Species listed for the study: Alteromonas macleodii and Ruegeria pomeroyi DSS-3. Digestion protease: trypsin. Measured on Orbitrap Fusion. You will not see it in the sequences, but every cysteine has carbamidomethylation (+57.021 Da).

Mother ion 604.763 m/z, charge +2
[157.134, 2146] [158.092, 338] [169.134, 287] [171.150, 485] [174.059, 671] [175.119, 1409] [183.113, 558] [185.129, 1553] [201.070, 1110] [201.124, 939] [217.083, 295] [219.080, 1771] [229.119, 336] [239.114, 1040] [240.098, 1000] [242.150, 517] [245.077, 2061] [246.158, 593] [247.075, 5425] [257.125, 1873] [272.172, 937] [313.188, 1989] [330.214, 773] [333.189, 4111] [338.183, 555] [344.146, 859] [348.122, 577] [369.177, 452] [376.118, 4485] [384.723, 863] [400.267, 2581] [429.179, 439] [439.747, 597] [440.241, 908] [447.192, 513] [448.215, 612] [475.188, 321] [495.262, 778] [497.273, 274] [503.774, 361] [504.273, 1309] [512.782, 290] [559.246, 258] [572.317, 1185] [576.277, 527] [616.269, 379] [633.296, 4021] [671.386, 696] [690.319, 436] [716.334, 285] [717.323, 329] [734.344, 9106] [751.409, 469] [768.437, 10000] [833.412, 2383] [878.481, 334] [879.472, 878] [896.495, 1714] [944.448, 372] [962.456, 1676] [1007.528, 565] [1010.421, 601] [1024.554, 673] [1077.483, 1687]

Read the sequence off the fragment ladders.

Neutral mass 1207.511 Da (precursor m/z 604.763, 2+).

We read the y series from the C-terminus, starting from water plus a proton (19.018):
y1 175.119: +156.101 = R
y3 333.189: +158.070 = a gap that could be A + S, or G + T
y4 448.215: +115.026 = D
y5 576.277: +128.062 = Q
y6 633.296: +57.019 = G
y7 734.344: +101.048 = T
y8 833.412: +99.068 = V
y9 962.456: +129.044 = E
y10 1077.483: +115.027 = D
Beyond the last y ion, up to the whole peptide (MH+): 131.04 = M

In the b series, reading runs from the N-terminus and begins at a proton (1.007):
b2 247.075: +246.068 = a gap that could be D + M
b3 376.118: +129.043 = E
b4 475.188: +99.070 = V

Sequence with mass gaps: MDEVTGQD<gap 158.070>R.

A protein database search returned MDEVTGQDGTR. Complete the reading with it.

158.070 Da is GT, whose residues add up to 158.069.
Whole peptide: calculated 1207.514 Da, measured 1207.511.

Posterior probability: 99%
Identified fragments: [(158.092, "y1-NH3+"), (175.119, "y1+"), (183.113, "internal-VT-H2O"), (201.124, "internal-VT"), (217.083, "internal-DE-CO"), (219.080, "a2+"), (229.119, "internal-EV"), (245.077, "internal-DE"), (247.075, "b2+"), (333.189, "y3+"), (344.146, "internal-DEV"), (348.122, "a3+"), (376.118, "b3+"), (447.192, "a4+"), (448.215, "y4+"), (475.188, "b4+"), (559.246, "y5-NH3+"), (576.277, "y5+"), (616.269, "y6-NH3+"), (633.296, "y6+"), (716.334, "y7-H2O+"), (717.323, "y7-NH3+"), (734.344, "y7+"), (833.412, "y8+"), (944.448, "y9-H2O+"), (962.456, "y9+"), (1077.483, "y10+")]
Probably mixed in: ALQQPVGDKPR [z=2] - b2+ 185.129, y2+ 272.172, b3+ 313.188, y3+ 400.267, y5+ 572.317, y6+ 671.386, y7+ 768.437, y8+ 896.495, y9+ 1024.554